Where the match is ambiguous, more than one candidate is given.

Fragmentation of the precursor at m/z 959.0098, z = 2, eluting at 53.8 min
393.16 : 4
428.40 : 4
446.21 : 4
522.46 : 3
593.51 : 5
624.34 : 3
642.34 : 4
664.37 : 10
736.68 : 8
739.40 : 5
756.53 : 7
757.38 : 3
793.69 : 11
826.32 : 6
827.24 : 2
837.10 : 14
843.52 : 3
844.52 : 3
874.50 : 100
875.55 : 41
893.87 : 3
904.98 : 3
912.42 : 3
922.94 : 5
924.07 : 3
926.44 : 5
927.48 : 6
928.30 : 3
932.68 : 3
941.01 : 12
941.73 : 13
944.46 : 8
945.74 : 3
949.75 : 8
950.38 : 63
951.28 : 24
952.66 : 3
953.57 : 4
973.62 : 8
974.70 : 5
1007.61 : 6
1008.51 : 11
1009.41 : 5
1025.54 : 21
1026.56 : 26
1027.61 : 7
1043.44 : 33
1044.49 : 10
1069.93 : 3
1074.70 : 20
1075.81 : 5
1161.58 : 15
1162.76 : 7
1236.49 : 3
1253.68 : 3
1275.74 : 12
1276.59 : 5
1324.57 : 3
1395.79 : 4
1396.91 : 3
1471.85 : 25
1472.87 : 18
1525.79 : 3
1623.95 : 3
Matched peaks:
- 393.16: y3
- 446.21: b4
- 624.34: b6-H2O
- 642.34: b6
- 664.37: y6
- 739.40: b7-NH3
- 756.53: b7
- 757.38: b7 M+1
- 793.69: y15 2+
- 826.32: b8-NH3
- 827.24: b8-NH3 M+1
- 837.10: y16 2+
- 843.52: b8
- 874.50: y8
- 875.55: y8 M+1
- 926.44: b9-H2O
- 927.48: b9-NH3
- 928.30: b9-NH3 M+1
- 944.46: b9
- 950.38: precursor-H2O 2+
- 973.62: y9
- 974.70: y9 M+1
- 1025.54: b10-H2O
- 1026.56: b10-NH3
- 1027.61: b10-NH3 M+1
- 1043.44: b10
- 1044.49: b10 M+1
- 1074.70: y10
- 1075.81: y10 M+1
- 1161.58: y11
- 1162.76: y11 M+1
- 1253.68: b12
- 1275.74: y12
- 1276.59: y12 M+1
- 1324.57: b13
- 1395.79: b14
- 1396.91: b14 M+1
- 1471.85: y14
- 1472.87: y14 M+1
- 1623.95: b16
Putative peptide: MISNPVNSTVPIAAEVFK
Confidence: 99%
Calculated monoisotopic mass: 1916.0077 Da
Explained intensity: 79%
Cleavages seen: 13 of 17
Measured neutral mass: 1916.005 Da
Cleavage: one end was not made by the enzyme
Residues whose order the peaks leave open: M1-I2, P5-V6, P11-I12, F17-K18

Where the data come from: Recorded for this sample: organism: Glycine max (soybean). The digest was prepared with trypsin. Spectra were acquired on LTQ Orbitrap. Low-resolution MS/MS; allow 0.5 m/z on fragment masses.